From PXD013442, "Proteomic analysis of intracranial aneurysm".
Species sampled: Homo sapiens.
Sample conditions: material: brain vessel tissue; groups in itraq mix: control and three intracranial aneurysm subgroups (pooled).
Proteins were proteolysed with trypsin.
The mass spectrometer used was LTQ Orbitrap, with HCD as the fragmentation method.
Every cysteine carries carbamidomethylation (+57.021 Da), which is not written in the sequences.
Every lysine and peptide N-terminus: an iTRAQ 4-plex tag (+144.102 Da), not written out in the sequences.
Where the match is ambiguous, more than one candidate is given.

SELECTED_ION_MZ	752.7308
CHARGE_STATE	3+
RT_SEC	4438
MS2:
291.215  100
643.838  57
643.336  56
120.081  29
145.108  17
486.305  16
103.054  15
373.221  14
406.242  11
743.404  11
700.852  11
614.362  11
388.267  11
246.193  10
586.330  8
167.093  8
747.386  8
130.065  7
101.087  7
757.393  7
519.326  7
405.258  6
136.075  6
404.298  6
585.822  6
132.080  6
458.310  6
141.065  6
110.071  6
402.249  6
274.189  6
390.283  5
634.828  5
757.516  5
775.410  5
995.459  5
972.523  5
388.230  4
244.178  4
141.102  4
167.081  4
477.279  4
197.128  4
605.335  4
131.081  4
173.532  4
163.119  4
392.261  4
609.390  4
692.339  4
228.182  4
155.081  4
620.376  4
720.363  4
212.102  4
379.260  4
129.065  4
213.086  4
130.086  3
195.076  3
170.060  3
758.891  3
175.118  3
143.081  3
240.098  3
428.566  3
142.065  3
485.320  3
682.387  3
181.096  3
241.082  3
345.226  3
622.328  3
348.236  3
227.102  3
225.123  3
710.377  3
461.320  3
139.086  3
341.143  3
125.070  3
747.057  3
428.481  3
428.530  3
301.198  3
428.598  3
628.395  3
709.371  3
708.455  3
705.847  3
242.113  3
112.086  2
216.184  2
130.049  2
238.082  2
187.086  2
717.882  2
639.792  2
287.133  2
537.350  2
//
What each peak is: imm R-17 (112.086) | imm F (120.081) | imm Y (136.075) | intact tag (145.108) | a1 (216.184) | b1 (244.178) | y1-17 (274.189) | y1 (291.215) | a2 (345.226) | b2 (373.221) | y2-18 (388.230) | y2 (406.242) | a3 (458.310) | b3 (486.305) | y3 (519.326) | y8^2+ (585.822) | b4 (614.362) | y9-17^2+ (634.828) | y9^2+ (643.336) | y9^2+ iso1 (643.838) | y4 (682.387) | y10-17^2+ (692.339) | y10^2+ (700.852) | b5 (743.404) | p-17^3+ (747.057) | y11^2+ (757.393)
Peptide call: VELQELN(+0.98)DRFANYIDK
Confidence in the match: 0.95
Other candidates: none close
PTMs: deamidation on N7
Theoretical neutral mass: 2255.1677 Da
Precursor mass error: +1.3 ppm
Bonds covered: 12 of 15
Protein match: Vimentin (VIM, P08670)
Observed mass: 2255.171 Da